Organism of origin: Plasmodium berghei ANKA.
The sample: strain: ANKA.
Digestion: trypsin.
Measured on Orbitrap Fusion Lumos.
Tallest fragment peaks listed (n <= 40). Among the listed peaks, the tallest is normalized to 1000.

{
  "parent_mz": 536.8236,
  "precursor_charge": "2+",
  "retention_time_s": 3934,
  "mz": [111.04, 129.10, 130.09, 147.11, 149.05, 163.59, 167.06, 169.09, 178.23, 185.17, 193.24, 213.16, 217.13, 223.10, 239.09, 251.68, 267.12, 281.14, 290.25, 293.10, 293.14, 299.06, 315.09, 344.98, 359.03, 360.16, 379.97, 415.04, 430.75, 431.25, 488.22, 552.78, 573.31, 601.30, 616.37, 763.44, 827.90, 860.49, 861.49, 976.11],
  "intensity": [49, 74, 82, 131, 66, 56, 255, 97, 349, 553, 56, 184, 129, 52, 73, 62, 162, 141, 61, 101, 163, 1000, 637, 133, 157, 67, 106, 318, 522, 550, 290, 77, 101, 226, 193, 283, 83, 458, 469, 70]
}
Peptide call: IVPFDQIIK, firm
Formula: C52H85N11O13 | Calculated mass: 1071.6328 Da | Error: -0.2 ppm | Matched intensity: 47% | Cleavages seen: 4 of 8 | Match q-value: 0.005 | Observed mass: 1071.633 Da
Labelled peaks:
185.17,a2+
431.25,y7++ 13C
430.75,y7++
861.49,y7+ 13C
860.49,y7+
488.22,int PFDQ
763.44,y6+
601.30,int PFDQI
616.37,y5+
213.16,b2+
147.11,y1+
130.09,y1-NH3+
129.10,y1-H2O+
360.16,int PFD